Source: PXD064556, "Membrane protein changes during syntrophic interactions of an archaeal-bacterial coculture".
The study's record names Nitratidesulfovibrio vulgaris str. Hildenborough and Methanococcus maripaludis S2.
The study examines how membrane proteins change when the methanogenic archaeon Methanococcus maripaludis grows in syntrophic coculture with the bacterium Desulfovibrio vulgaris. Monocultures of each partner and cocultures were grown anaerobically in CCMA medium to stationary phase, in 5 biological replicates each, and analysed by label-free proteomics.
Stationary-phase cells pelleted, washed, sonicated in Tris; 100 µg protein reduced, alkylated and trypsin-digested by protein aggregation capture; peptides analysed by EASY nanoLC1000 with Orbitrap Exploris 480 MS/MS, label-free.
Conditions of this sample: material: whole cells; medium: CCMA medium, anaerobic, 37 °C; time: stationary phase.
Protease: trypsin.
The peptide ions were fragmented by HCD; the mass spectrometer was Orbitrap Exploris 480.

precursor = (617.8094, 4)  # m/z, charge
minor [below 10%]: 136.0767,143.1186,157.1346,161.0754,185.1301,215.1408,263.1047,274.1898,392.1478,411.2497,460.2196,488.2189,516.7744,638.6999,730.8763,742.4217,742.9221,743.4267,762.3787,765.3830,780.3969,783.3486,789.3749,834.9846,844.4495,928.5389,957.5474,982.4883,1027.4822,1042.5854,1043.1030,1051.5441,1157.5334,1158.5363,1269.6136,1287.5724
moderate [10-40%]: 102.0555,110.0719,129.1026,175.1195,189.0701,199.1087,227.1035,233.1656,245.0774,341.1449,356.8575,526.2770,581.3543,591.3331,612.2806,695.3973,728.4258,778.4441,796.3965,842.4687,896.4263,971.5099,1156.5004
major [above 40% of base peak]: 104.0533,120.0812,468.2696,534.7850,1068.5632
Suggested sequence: MGSSYKELFDELPENFIGHVR, 99%
Formula: C111H166N28O34S | Precursor error: +9.8 ppm | Share of listed intensity explained: 71% | Species: Methanococcus maripaludis | Precursor neutral mass: 2467.208 Da
Assignments: 175.12 is y1, 274.19 is y2, 411.25 is y3, 468.27 is y4, 581.35 is y5, 728.43 is y6, 842.47 is y7, 971.51 is y8, 1068.56 is y9, 534.79 is y9++, 356.86 is y9+++, 591.33 is y10++, 189.07 is b2, 783.35 is b7, 896.43 is b8, 1158.54 is b10, 1287.57 is b11, 1051.54 is y9-NH3, 526.28 is y9-NH3++, 161.08 is a2, 199.11 is int. PE-CO, 227.10 is int. PE, 245.08 is int. DE, 263.10 is int. FD, 341.14 is int. PEN, 392.15 is int. FDE, 488.22 is int. PENF, 102.06 is imm E, 104.05 is imm M, 110.07 is imm H, 120.08 is imm F, 136.08 is imm Y